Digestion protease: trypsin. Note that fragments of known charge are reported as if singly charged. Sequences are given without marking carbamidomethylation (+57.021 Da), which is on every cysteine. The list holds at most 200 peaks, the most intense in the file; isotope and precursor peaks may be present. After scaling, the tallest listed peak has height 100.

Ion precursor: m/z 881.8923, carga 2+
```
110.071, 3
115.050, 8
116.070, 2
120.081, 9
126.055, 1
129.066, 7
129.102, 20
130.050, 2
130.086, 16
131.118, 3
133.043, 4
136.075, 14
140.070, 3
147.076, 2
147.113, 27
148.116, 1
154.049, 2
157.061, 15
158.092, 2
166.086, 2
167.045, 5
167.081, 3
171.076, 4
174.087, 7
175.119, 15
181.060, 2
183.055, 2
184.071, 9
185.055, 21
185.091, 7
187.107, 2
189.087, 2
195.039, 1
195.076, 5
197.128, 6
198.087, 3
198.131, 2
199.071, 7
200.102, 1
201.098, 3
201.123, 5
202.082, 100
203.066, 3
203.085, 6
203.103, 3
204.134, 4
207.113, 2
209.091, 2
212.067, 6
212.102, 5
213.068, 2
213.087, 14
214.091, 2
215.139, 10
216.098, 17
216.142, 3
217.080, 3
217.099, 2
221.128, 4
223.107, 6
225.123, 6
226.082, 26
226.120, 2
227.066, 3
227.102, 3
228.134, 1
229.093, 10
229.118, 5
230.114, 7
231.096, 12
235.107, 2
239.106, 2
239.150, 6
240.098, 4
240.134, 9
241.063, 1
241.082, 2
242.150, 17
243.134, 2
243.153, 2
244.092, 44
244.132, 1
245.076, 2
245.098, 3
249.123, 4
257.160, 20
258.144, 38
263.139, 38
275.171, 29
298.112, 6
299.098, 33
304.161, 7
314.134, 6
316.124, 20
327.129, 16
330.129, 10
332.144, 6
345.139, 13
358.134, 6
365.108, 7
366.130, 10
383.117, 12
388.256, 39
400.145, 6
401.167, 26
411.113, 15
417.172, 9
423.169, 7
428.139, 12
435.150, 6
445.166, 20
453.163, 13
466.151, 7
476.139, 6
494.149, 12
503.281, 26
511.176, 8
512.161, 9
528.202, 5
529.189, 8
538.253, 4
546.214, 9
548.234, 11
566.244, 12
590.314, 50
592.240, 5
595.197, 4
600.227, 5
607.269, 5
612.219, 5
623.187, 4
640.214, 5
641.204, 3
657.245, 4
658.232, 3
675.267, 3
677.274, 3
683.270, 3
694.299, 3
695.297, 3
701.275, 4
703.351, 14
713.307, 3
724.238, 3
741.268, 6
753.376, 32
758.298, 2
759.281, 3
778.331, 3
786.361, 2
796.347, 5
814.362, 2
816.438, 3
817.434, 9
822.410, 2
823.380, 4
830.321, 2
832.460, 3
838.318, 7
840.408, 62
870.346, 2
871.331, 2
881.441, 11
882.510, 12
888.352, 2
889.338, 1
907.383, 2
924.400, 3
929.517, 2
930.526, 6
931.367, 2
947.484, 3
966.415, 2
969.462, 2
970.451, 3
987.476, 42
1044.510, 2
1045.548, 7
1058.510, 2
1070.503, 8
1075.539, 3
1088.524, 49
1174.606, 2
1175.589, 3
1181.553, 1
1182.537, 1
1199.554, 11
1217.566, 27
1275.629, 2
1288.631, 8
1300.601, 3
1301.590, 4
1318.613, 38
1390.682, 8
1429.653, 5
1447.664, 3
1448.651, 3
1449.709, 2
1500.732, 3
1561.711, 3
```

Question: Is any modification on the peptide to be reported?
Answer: No, there is none to report.

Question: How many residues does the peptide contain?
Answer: 15 residues long.

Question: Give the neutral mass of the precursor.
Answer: That works out to 1761.770 Da: (m/z − 1.00728) × 2.

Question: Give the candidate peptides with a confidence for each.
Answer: SNNETETFSYSDLQK 99%

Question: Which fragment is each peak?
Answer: y1 (147.11), y2 (275.17), y3 (388.26), y4 (503.28), y5 (590.31), y6 (753.38), y7 (840.41), y8 (987.48), y9 (1088.52), y10 (1217.57), y11 (1318.61), y12 (1447.66), y13 (1561.71), b2 (202.08), b3 (316.12), b4 (445.17), b5 (546.21), y1-H2O (129.10), y1-NH3 (130.09), y2-H2O (257.16), y2-NH3 (258.14), y7-NH3 (823.38), y8-H2O (969.46), y8-NH3 (970.45), y9-H2O (1070.50), y10-H2O (1199.55), y11-H2O (1300.60), y11-NH3 (1301.59), y12-H2O (1429.65), b2-H2O (184.07), b2-NH3 (185.06), b3-H2O (298.11), b3-NH3 (299.10), b4-NH3 (428.14), b5-H2O (528.20), b5-NH3 (529.19), b6-H2O (657.25), b6-NH3 (658.23), b7-H2O (758.30), b7-NH3 (759.28), a2 (174.09), a4 (417.17), internal NN-CO (201.10), internal DL-CO (201.12), internal SD (203.07), internal ET-CO (203.10), internal FS-CO (207.11), internal ET-H2O (213.09), internal NE-CO (216.10), internal FS-H2O (217.10), internal TF-CO (221.13), internal NE-H2O (226.08), internal NN (229.09), internal DL (229.12), internal ET (231.10), internal FS (235.11), internal LQ (242.15), internal NE (244.09), internal TF (249.12), internal TET-H2O (314.13), internal NET-H2O (327.13), internal TET (332.14), internal NET (345.14), internal NNE (358.13), internal YSD (366.13), internal SYSD (453.16), Imm-F (120.08), Imm-Y (136.08), y1 isotope (148.12), b2 isotope (203.09), internal ET-H2O isotope (214.09), internal LQ isotope (243.15), internal NE isotope (245.10)

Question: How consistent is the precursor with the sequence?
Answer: Theory gives m/z 881.8919; the error is then +0.4 ppm.

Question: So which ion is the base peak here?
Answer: m/z 202.082 is identified as b2, representing the first 2 residues (SN), charge 1+.

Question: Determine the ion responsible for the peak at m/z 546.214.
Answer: Peak m/z 546.214 -> b5: the first 5 residues (SNNET), charge 1+.

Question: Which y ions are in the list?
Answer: y1, y2, y3, y4, y5, y6, y7, y8, y9, y10, y11, y12 and y13.